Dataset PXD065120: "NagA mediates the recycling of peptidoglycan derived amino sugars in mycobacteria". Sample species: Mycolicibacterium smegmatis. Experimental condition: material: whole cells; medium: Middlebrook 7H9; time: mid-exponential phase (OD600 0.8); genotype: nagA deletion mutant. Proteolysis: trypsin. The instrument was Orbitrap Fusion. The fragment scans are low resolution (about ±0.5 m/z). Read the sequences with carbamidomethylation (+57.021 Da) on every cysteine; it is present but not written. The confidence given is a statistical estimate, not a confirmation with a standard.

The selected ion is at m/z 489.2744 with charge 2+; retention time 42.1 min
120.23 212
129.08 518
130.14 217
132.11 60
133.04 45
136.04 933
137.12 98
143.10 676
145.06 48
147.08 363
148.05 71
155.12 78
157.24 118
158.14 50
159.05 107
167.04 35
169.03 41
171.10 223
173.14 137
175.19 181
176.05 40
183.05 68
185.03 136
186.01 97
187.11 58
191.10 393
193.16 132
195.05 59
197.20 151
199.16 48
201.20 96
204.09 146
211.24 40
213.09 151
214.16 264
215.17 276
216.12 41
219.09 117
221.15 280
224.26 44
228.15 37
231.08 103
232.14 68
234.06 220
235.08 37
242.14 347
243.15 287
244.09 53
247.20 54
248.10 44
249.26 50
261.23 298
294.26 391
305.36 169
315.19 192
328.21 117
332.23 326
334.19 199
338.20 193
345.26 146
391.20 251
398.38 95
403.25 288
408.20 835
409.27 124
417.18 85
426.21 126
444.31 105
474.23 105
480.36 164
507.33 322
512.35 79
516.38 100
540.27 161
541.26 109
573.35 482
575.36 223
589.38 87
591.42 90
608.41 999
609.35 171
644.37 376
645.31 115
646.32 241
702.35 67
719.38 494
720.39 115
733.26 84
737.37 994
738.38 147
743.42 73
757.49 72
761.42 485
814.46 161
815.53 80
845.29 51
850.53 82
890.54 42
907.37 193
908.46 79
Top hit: YGLAGIAAGGK
Estimated confidence: near certain, 99%
Mods: none
Matched intensity: 25%
Bond coverage: 10 of 10
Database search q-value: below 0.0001
From protein: Acyl-[acyl-carrier-protein] dehydrogenase MbtN (mbtN, I7FZF6)
Position in protein: 300-310
Observed mass: 976.534 Da
Order taken from the database: none
What each peak is: 129.08 y1-H2O | 147.08 y1 | 193.16 a2 | 204.09 y2 | 221.15 b2 | 261.23 y3 | 315.19 y4-NH3 | 332.23 y4 | 334.19 b3 | 403.25 y5 | 444.31 b5-H2O | 480.36 precursor-H2O^2 | 516.38 y6 | 573.35 y7 | 575.36 b6 | 644.37 y8 | 645.31 y8 13C | 646.32 b7 | 757.49 y9 | 814.46 y10 | 815.53 y10 13C